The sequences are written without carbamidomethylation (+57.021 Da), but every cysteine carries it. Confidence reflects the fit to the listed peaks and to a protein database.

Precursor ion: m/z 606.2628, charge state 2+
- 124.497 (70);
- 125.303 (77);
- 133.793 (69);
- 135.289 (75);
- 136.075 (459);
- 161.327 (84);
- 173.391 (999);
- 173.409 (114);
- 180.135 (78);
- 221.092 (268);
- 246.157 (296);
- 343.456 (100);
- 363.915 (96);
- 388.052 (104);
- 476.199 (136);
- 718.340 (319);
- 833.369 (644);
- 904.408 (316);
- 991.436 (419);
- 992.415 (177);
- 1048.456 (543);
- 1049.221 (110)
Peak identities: 246.157 y2, 718.340 y6, 833.369 y7, 904.408 y8, 991.436 y9, 1048.456 y10, 221.092 b2, 136.075 immonium Y
Best match: YGSADLEDDAR
Estimated probability: 0.99
Elemental formula: C49H74N14O22
Precursor error: +0.7 ppm
Backbone bonds with an ion: 6 of 10
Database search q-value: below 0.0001
Protein's organism: Ferrimicrobium acidiphilum
Termini: one end was not made by the enzyme
Order not shown by the fragments: L6-D9, A10-R11

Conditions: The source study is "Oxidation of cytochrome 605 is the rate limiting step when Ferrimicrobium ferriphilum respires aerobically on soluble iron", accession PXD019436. Sample: Ferrimicrobium acidiphilum DSM 19497. Sample conditions: run type: fraction series; strain: DSM 19497; material: cells; fraction: basic reverse phase fraction 10. Peptides were produced with trypsin as the protease. Precursors were fragmented using HCD; instrument: Orbitrap Fusion.